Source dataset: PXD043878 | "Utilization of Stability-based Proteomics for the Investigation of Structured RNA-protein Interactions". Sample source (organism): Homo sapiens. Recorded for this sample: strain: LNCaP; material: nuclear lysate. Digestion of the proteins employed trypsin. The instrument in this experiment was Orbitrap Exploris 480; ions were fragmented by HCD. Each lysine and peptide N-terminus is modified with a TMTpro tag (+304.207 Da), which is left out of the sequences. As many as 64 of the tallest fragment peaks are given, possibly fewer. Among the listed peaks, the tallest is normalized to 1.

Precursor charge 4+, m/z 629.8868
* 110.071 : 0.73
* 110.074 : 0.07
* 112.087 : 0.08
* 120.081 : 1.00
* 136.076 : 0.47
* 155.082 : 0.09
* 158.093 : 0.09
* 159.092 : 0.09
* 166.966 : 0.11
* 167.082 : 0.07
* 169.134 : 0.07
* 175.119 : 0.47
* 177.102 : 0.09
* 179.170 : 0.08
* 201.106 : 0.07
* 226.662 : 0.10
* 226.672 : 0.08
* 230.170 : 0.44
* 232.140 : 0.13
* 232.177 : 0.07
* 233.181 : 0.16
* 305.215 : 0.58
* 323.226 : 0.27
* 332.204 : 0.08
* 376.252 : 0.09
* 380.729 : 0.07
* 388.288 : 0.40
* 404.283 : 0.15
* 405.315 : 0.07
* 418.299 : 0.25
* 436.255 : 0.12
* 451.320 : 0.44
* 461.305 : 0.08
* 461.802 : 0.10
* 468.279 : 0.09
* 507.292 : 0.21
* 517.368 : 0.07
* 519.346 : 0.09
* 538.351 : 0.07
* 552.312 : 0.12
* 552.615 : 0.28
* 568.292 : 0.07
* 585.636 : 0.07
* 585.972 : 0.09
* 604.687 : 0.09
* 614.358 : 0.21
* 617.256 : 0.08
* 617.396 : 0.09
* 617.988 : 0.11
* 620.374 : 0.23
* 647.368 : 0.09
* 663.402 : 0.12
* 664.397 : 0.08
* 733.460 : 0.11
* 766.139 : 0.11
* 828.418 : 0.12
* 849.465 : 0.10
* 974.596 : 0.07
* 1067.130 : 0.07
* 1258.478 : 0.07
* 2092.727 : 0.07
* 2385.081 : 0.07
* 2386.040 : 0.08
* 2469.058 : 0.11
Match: MAILQIM(+15.99)KELNKR
Reliability: 90%
Mods: oxidation on M7
Monoisotopic mass: 2515.5164 Da
Mass error: +0.7 ppm
Bonds covered: 6 of 12
Protein: Transcription intermediary factor 1-beta (TRIM28, Q13263)
Measured neutral mass: 2515.518 Da
What each peak is: 112.087 [imm(R-NH3)], 158.093 [y1-NH3], 175.119 [y1], 305.215 [tag ion], 436.255 [b1], 507.292 [b2], 620.374 [b3], 733.460 [b4], 974.596 [b6]